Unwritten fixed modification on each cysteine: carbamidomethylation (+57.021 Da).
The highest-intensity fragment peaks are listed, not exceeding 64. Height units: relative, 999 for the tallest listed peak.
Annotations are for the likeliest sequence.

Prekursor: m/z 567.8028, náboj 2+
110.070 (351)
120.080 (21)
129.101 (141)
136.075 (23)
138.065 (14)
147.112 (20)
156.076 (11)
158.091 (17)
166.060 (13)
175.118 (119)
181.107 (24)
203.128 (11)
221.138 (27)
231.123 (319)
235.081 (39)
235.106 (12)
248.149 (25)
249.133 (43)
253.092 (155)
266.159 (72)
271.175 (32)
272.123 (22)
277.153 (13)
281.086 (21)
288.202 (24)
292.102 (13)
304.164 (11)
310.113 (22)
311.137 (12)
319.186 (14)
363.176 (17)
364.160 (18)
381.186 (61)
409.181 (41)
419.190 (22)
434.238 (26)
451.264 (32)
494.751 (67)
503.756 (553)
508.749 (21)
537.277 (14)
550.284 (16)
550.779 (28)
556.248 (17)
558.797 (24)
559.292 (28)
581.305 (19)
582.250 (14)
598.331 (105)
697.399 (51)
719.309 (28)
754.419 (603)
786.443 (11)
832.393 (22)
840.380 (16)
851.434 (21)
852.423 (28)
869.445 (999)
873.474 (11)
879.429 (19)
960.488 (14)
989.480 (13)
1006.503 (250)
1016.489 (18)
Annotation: {"175.118": "y1 +R", "288.202": "y2 +L", "451.264": "y3 +Y", "598.331": "y4 +F", "697.399": "y5 +V", "754.419": "y6 +G", "869.445": "y7 +N(deam)", "1006.503": "y8 +H", "503.756": "y8^2", "266.159": "b2 +KH", "381.186": "b3 +N(deam)", "537.277": "b5 +GV", "960.488": "b8 +FYL", "158.091": "y1-NH3", "271.175": "y2-NH3", "434.238": "y3-NH3", "581.305": "y4-NH3", "852.423": "y7-NH3", "989.480": "y8-NH3", "248.149": "b2-H2O", "249.133": "b2-NH3", "363.176": "b3-H2O", "364.160": "b3-NH3", "558.797": "precursor-H2O^2", "559.292": "precursor-NH3^2", "253.092": "HN(deam) internal", "272.123": "N(deam)GV internal", "277.153": "YL internal", "304.164": "GVF internal", "310.113": "HN(deam)G internal", "311.137": "FY internal", "409.181": "HN(deam)GV internal", "419.190": "N(deam)GVF internal", "110.070": "Imm-H", "120.080": "Imm-F", "136.075": "Imm-Y"}
Best hit: KHN(deam)GVFYLR
Confidence: 99%
Intensity explained: 80%
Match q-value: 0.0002
Residues the ladder does not order: none

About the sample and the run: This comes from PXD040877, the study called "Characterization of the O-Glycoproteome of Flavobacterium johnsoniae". Species sampled: Flavobacterium johnsoniae UW101. Sample details: strain: UW101; material: soluble fraction; extract: SDS-PAGE gel bands, trypsin digest. Digested with trypsin. The instrument in this experiment was Orbitrap Fusion Lumos.